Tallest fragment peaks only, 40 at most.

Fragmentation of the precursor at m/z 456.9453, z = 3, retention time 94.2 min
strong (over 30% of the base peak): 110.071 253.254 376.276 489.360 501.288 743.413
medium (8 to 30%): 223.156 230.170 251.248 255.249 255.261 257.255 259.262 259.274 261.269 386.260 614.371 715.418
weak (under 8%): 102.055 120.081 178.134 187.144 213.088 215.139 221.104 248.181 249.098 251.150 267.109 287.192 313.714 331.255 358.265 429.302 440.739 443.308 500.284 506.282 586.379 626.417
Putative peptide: (+229.16)-GVDLEHIK(+229.16) (almost certain)
Modifications: a TMT 6/10/11-plex tag on the N-terminus and a TMT 6/10/11-plex tag on K8
Chemical formula: C56[13C]8H107N13[15N]2O17
Mass error: -2.8 ppm
Share of listed intensity explained: 69%
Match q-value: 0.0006
From protein: Aspartate--tRNA ligase, cytoplasmic (MGAL_10B051379, A0A8B6CA44)
Residues: 346-353
Taxon: Mytilus galloprovincialis
Measured neutral mass: 1367.814 Da
Residues the ladder does not order: none
Peak labels:
102.06: immonium E
110.07: immonium H
223.16: int. HI-CO
230.17: tag ion
249.10: int. EH-H2O
251.15: int. HI
267.11: int. EH
287.19: b(1)
313.71: y(3)^2
358.27: a(2)
376.28: y(1)
386.26: b(2)
440.74: b(6)^2
489.36: y(2)
501.29: b(3)
586.38: a(4)
614.37: b(4)
626.42: y(3)
715.42: a(5)
743.41: b(5)

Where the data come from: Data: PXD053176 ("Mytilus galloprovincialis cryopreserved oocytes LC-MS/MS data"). Origin (species): Mytilus galloprovincialis. Recorded for this sample: material: oocytes; multiplexed conditions: seawater control, DMSO 1.5 M, ethylene glycol 1.5 M, each cryoprotectant with flash freezing or monitored slow freezing; fraction: 4. Proteins were proteolysed with trypsin. Recorded on LTQ Orbitrap Elite.